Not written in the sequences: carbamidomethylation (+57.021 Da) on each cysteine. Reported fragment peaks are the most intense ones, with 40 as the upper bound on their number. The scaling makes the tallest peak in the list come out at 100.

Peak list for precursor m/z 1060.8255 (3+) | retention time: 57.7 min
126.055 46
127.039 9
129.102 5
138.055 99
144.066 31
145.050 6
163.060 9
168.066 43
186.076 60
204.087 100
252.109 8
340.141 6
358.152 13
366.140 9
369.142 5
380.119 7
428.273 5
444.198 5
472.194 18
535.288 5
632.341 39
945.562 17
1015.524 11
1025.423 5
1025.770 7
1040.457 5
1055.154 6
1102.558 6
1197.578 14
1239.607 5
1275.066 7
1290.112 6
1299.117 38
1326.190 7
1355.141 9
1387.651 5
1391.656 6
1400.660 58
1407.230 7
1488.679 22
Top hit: GYHNPQQQSPVYDNNAQHSPSAQPPYQK (90%)
Mods: none
Bonds covered: 8 of 27
Observed mass: 3179.455 Da
Matched peaks:
y4 535.288
y5 632.341
y9 1015.524
y10 1102.558
y11 1239.607
y24^2+ 1355.141
b3 358.152
b4 472.194
b9 1040.457
b23^2+ 1275.066
y1-H2O 129.102
b3-H2O 340.141
a4 444.198
p-NH3^3+ 1055.154

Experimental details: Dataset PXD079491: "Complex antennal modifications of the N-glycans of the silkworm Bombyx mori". Source organism: Bombyx mori. The digesting enzyme was trypsin. Mass spectrometer: Q Exactive HF. Fragmentation method: HCD.